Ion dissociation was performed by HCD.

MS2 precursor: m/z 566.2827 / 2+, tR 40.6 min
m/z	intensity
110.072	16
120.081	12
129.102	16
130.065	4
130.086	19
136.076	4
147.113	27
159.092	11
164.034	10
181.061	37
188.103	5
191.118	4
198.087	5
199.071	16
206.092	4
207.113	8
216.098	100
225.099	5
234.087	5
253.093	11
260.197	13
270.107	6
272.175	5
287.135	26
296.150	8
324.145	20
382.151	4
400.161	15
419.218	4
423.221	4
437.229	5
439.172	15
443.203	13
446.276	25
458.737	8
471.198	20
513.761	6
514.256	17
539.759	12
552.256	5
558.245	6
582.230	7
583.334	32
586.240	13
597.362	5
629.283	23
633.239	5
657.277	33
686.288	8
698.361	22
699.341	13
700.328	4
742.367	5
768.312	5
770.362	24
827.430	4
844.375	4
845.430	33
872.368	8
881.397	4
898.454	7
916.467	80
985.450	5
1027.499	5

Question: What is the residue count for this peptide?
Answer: Number of residues: 9.

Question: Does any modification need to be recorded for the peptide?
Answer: Yes. To report: deamidation on N5.

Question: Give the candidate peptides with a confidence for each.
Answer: SQAFN(+0.98)HWLK, 0.99

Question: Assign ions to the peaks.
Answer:
* 147.113 = y1
* 260.197 = y2
* 446.276 = y3
* 583.334 = y4
* 698.361 = y5
* 845.430 = y6
* 423.221 = y6 2+
* 916.467 = y7
* 458.737 = y7 2+
* 216.098 = b2
* 287.135 = b3
* 686.288 = b6
* 872.368 = b7
* 985.450 = b8
* 129.102 = y1-H2O
* 130.086 = y1-NH3
* 1027.499 = y8-NH3
* 514.256 = y8-NH3 2+
* 198.087 = b2-H2O
* 199.071 = b2-NH3
* 270.107 = b3-NH3
* 188.103 = a2
* 844.375 = a7
* 225.099 = internal N(+0.98)H-CO
* 253.093 = internal N(+0.98)H
* 296.150 = internal HW-CO
* 324.145 = internal HW
* 400.161 = internal FN(+0.98)H
* 437.229 = internal HWL
* 439.172 = internal N(+0.98)HW
* 471.198 = internal AFN(+0.98)H
* 552.256 = internal N(+0.98)HWL
* 586.240 = internal FN(+0.98)HW
* 110.072 = immonium H
* 120.081 = immonium F
* 159.092 = immonium W

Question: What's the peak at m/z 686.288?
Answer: m/z 686.288 is identified as b6, representing the first 6 residues (SQAFNH), charge 1+.

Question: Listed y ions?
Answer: y1, y2, y3, y4, y5, y6 and y7.

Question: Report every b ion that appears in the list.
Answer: b2, b3, b6, b7 and b8.